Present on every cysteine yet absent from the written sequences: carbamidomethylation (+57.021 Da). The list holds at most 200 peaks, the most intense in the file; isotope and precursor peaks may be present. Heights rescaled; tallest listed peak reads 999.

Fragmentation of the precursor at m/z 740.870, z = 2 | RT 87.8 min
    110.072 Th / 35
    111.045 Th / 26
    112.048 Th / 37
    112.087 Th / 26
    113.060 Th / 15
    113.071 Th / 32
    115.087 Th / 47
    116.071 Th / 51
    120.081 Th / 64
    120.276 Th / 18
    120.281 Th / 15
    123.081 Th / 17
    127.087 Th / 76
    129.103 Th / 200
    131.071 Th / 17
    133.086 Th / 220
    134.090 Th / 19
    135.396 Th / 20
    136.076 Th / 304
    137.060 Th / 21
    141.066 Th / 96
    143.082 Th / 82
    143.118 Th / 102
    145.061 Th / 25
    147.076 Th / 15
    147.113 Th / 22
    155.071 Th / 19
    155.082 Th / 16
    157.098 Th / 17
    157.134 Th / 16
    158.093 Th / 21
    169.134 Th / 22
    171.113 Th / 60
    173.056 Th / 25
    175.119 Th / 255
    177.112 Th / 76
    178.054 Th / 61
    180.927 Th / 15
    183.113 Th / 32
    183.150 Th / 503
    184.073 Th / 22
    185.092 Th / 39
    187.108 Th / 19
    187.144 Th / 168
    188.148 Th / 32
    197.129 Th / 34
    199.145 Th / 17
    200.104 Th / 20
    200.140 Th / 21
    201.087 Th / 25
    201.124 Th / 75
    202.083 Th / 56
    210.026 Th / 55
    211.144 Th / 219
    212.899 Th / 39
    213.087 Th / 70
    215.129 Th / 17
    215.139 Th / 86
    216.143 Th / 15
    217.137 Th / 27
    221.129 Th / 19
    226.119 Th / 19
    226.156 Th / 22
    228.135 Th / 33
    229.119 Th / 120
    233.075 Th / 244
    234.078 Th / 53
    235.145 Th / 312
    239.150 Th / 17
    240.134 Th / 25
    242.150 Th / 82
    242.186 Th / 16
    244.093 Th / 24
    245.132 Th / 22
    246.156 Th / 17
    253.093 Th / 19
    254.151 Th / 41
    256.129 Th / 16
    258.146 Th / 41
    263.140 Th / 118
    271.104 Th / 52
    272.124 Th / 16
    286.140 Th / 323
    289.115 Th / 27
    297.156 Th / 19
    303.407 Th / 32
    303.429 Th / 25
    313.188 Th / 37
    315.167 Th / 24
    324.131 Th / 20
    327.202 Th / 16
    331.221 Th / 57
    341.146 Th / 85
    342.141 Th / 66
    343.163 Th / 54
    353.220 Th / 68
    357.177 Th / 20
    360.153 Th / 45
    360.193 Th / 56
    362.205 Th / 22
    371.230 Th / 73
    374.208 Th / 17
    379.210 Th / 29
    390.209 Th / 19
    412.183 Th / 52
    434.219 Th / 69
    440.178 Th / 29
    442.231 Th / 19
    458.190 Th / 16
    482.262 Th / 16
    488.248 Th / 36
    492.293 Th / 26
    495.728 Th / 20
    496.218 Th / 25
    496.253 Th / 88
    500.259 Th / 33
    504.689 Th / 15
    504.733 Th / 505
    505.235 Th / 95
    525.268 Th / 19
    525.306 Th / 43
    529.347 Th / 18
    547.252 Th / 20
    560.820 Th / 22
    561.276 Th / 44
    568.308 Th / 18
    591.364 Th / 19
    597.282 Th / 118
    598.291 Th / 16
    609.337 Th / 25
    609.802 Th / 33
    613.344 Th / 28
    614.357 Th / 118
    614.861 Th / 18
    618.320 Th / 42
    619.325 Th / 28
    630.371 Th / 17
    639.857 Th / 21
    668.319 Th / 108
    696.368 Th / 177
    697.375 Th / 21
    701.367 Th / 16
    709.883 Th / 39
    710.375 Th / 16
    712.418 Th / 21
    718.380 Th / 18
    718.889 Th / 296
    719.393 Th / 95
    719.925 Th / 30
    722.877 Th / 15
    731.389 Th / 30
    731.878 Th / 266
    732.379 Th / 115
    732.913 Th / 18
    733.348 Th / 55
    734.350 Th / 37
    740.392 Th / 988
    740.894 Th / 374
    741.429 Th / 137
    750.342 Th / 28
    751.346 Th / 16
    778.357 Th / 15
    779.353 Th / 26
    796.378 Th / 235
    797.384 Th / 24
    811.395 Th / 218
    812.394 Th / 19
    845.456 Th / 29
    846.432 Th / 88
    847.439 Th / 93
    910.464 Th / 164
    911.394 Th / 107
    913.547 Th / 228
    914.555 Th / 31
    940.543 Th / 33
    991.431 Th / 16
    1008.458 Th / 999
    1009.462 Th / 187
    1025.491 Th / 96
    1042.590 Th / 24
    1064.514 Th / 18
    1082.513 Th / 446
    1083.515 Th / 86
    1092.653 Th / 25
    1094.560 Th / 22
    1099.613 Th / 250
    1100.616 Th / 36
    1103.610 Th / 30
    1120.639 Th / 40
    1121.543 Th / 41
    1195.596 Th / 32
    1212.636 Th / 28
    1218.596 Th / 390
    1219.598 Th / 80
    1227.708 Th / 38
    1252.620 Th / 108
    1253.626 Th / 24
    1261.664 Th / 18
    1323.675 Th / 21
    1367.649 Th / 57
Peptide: IDGLGDVDSISAYR
Confidence: 99%
Other contenders: none found
PTMs: none
Calculated monoisotopic mass: 1479.7205 Da
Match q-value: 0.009
Measured neutral mass: 1479.725 Da
Residues whose order the peaks leave open: S11-Y13
Peak identities:
- 1008.46: y9-NH3
- 504.73: y9-NH3 2+
- 1082.51: y10
- 286.14: b3
- 136.08: immonium Y
- 175.12: y1
- 811.40: y7
- 1009.46: y9-NH3 13C
- 696.37: y6
- 910.46: y8
- 229.12: b2
- 1252.62: y12
- 1025.49: y9
- 505.24: y9-NH3 2+ 13C
- 496.25: y4
- 1083.52: y10 13C
- 201.12: a2
- 1367.65: y13
- 343.16: internal-DGLG
- 258.15: a3
- 228.14: internal-GLG
- 1195.60: y11
- 112.09: immonium R-NH3
- 609.34: y5
- 1253.63: y12 13C
- 697.38: y6 13C
- 158.09: y1-NH3
- 812.39: y7 13C
- 272.12: internal-GDV
Likely co-fragmented peptide: YVPLPDQAYGMAR (2+, m/z 740.87): y2 246.16, b2 263.14, b3 360.19, y4 434.22, y5 597.28, y6 668.32, y7 796.38, y10 1121.54, y11 1218.60

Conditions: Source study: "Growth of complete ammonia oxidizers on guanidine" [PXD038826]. Material from Candidatus Nitrospira inopinata was analysed. The enzyme used for digestion was trypsin. Tandem mass spectra were obtained on Q Exactive HF by means of HCD fragmentation.